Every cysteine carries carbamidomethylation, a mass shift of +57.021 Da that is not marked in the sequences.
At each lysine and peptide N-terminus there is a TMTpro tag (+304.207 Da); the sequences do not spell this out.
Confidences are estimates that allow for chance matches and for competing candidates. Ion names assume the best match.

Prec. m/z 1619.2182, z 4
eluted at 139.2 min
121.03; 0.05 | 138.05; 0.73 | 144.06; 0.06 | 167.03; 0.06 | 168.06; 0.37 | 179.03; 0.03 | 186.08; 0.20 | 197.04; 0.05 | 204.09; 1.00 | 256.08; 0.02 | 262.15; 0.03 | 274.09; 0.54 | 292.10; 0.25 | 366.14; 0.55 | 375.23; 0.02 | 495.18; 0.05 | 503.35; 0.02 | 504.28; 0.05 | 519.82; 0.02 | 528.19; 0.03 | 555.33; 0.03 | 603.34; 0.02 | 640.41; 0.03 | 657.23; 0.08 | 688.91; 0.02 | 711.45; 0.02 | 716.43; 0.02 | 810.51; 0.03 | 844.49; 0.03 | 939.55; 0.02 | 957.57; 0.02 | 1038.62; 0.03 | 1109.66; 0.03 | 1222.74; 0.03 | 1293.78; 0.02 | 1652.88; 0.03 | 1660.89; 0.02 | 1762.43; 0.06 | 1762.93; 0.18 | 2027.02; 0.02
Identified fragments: 262.15 is y2; 375.23 is y3; 504.28 is y4; 603.34 is y5; 716.43 is y6; 844.49 is y7; 957.57 is y8; 503.35 is b2; 640.41 is b3; 711.45 is b4; 810.51 is b5; 939.55 is b6; 1038.62 is b7; 519.82 is b7++; 1109.66 is b8; 555.33 is b8++; 1222.74 is b9; 1293.78 is b10; 688.91 is b11-H2O++; 138.05 is oxonium HexNAc fragment; 144.06 is oxonium HexNAc fragment; 168.06 is oxonium HexNAc-2H2O; 186.08 is oxonium HexNAc-H2O; 204.09 is oxonium HexNAc; 274.09 is oxonium NeuAc-H2O; 292.10 is oxonium NeuAc; 366.14 is oxonium HexHexNAc; 528.19 is oxonium Hex2HexNAc; 657.23 is oxonium HexHexNAcNeuAc; 1660.89 is Y0++; 1762.43 is Y1++; 1762.93 is Y1++ iso1
Suggested sequence: VVHAVEVALATFNAESN[+3152.0955]GSYLQLVEISR via the M+1 peak (very likely, 90%)
Formula: C262[13C]7H432N46[15N]2O133
Intensity explained: 94%
Bonds covered: 16 of 27
Species: Bos taurus
Measured neutral mass: 6472.844 Da (M+1 peak)

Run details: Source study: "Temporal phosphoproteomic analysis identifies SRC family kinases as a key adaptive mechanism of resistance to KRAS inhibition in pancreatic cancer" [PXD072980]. The sample analysed here came from Homo sapiens. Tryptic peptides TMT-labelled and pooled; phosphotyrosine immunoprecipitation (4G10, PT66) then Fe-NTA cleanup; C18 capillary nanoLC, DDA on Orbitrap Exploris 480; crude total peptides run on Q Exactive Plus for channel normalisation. The proteins had been digested by trypsin. The instrument in this experiment was Orbitrap Exploris 480; ions were fragmented by HCD.